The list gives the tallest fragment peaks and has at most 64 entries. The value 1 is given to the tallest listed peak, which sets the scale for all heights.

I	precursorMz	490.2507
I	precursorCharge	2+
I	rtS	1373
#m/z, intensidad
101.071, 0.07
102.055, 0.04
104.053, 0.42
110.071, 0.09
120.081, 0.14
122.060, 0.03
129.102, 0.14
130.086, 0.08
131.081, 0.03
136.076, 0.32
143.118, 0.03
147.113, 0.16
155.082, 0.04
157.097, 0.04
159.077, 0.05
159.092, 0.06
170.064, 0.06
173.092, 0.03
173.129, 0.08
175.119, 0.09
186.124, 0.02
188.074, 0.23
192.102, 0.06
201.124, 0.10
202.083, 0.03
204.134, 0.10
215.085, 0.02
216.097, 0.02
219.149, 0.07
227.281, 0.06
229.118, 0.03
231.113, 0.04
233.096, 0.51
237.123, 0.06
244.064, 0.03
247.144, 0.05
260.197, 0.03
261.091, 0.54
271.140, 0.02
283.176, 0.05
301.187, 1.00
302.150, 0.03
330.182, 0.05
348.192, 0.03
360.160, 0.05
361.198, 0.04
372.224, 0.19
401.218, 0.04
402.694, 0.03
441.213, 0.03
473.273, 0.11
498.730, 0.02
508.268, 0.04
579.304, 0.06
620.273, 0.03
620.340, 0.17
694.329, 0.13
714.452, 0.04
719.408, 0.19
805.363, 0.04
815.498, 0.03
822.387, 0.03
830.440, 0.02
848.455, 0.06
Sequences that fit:
1. MEVFTAPGK (0.99)
Formula: C44H70N10O13S | Precursor error: +2.4 ppm | Cleavages seen: 8 of 8 | Measured neutral mass: 978.487 Da | Stretches of unproven order: none
Labelled peaks: {"147.113": "y1", "204.134": "y2", "301.187": "y3", "372.224": "y4", "473.273": "y5", "620.340": "y6", "719.408": "y7", "848.455": "y8", "261.091": "b2", "360.160": "b3", "129.102": "y1-H2O", "130.086": "y1-NH3", "186.124": "y2-H2O", "283.176": "y3-H2O", "830.440": "y8-H2O", "233.096": "a2", "155.082": "int PG", "173.092": "int TA", "201.124": "int EV-CO", "219.149": "int VF-CO", "229.118": "int EV", "247.144": "int VF", "330.182": "int VFT-H2O", "348.192": "int VFT", "102.055": "imm(E)", "104.053": "imm(M)", "120.081": "imm(F)"}

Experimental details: Digested with trypsin. Fragmentation method: HCD.